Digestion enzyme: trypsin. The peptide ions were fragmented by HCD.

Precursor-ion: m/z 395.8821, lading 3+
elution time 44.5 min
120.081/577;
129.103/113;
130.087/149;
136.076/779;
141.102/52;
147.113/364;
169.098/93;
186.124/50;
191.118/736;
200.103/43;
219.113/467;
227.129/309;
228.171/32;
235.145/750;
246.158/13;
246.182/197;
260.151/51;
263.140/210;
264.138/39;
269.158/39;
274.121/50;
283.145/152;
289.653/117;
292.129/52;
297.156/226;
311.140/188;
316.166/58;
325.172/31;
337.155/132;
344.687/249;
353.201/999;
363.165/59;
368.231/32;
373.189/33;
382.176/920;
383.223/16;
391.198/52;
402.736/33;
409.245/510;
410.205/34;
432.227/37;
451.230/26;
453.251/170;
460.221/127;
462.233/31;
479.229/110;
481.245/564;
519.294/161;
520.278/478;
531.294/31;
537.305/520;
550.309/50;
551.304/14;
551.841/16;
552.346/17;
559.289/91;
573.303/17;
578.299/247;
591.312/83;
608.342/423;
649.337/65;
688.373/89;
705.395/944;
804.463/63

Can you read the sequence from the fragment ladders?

Precursor m/z 395.8821, charge 3+, neutral mass 1184.624 Da.

We read the y series from the C-terminus, starting from water plus a proton (19.018):
y1 147.113: +128.095 = K
y2 246.182: +99.069 = V
y3 409.245: +163.063 = Y
y4 537.305: +128.060 = Q
y5 608.342: +71.037 = A
y6 705.395: +97.053 = P
y7 804.463: +99.068 = V
Last y -> MH+ (whole peptide): 381.17 = a gap that this step does not resolve

b ladder as read from the N-terminus, with a proton (1.007) as the base:
b2 219.113: +218.106 = tentatively A + F, order unknown
b3 382.176: +163.063 = Y
b4 481.245: +99.069 = V
b5 578.299: +97.054 = P
b6 649.337: +71.038 = A

These steps get as far as (218.106 Da)YVPAQYVK, leaving the gaps open.

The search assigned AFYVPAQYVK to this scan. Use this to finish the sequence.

218.106: AF, 218.106 by calculation
The peptide's calculated mass is 1184.623 Da.

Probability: 0.99
Peak labels: {"y1": 147.113, "y2": 246.182, "y3": 409.245, "y4": 537.305, "y4²⁺": 269.158, "y5": 608.342, "y6": 705.395, "y6²⁺": 353.201, "y7": 804.463, "y7²⁺": 402.736, "b2": 219.113, "b3": 382.176, "b4": 481.245, "b5": 578.299, "b6": 649.337, "y1-H2O": 129.103, "y1-NH3": 130.087, "y2-H2O": 228.171, "y4-H2O": 519.294, "y4-NH3": 520.278, "y5-NH3": 591.312, "y6-NH3": 688.373, "y6-NH3²⁺": 344.687, "a2": 191.118, "a4": 453.251, "int PA-CO": 141.102, "int PA": 169.098, "int AQ": 200.103, "int YV-CO": 235.145, "int YV": 263.140, "int FY-CO": 283.145, "int QY": 292.129, "int PAQ": 297.156, "int FY": 311.140, "int AQY": 363.165, "int QYV": 391.198, "int FYV": 410.205, "int PAQY": 460.221, "int AQYV": 462.233, "int PAQYV": 559.289, "immonium F": 120.081, "immonium Y": 136.076}